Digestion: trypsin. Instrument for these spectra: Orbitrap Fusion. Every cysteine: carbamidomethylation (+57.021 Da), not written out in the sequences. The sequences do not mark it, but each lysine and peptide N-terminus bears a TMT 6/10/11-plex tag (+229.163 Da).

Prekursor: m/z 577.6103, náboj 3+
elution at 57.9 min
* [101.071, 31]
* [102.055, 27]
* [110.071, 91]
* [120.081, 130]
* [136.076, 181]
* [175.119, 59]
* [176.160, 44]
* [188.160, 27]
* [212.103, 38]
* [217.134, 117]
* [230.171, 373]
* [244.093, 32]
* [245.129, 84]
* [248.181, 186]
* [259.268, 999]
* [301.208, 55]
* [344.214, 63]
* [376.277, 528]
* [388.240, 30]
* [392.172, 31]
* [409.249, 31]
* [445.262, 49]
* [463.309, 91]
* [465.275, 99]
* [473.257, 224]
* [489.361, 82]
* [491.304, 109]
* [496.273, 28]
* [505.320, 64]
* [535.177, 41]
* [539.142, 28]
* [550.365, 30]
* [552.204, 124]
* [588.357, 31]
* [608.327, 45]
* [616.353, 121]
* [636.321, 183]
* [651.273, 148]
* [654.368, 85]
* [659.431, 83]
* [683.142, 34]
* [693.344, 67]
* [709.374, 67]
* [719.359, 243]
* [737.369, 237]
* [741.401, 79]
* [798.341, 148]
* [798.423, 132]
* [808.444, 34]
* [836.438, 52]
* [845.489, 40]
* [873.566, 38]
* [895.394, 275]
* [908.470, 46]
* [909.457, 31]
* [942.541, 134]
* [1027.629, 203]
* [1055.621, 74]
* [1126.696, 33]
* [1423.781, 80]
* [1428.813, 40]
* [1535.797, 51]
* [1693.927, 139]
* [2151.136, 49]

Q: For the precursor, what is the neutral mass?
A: Mass (neutral) 1729.809 Da, computed as (m/z − 1.00728) × 3.

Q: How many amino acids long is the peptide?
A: Residues: 12.

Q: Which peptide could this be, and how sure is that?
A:
  NEYTVPFVCGCR (0.99)

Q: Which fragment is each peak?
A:
175.119 y1 +R
392.172 y3 +GC
552.204 y4 +C
651.273 y5 +V
798.341 y6 +F
895.394 y7 +P
344.214 b1 +N
473.257 b2 +E
636.321 b3 +Y
737.369 b4 +T
836.438 b5 +V
535.177 y4-NH3
719.359 b4-H2O
445.262 a2
608.327 a3
709.374 a4
808.444 a5
102.055 Imm-E
120.081 Imm-F
136.076 Imm-Y
230.171 cleaved tag